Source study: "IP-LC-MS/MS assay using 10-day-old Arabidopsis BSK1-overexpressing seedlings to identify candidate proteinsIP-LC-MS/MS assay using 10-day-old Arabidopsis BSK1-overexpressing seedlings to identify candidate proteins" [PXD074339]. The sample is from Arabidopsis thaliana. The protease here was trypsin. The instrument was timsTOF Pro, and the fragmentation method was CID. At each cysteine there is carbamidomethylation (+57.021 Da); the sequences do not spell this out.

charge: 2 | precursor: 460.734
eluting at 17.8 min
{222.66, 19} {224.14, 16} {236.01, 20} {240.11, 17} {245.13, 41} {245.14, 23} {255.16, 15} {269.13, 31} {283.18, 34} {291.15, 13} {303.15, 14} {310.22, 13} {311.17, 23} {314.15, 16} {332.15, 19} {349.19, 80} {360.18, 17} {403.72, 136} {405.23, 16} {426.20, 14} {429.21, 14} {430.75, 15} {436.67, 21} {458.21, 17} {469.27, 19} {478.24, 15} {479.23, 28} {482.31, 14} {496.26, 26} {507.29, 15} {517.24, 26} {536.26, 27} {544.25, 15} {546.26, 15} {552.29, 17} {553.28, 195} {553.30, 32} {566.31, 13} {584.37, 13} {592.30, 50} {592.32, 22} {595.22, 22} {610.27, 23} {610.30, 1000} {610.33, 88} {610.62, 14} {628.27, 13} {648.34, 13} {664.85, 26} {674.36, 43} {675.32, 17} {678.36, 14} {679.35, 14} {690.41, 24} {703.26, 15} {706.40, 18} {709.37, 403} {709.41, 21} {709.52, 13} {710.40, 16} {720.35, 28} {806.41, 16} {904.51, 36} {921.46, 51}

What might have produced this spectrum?
1) GGPVGGFSSR	99%

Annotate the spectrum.
y2-17 245.13 | y3 349.19 | y8^2 403.72 | y4-18 478.24 | y4-17 479.23 | y4 496.26 | y5-17 536.26 | y5 553.28 | y6-18 592.30 | y6 610.30 | y7 709.37

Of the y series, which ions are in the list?
y3, y4, y5, y6, y7 and y8.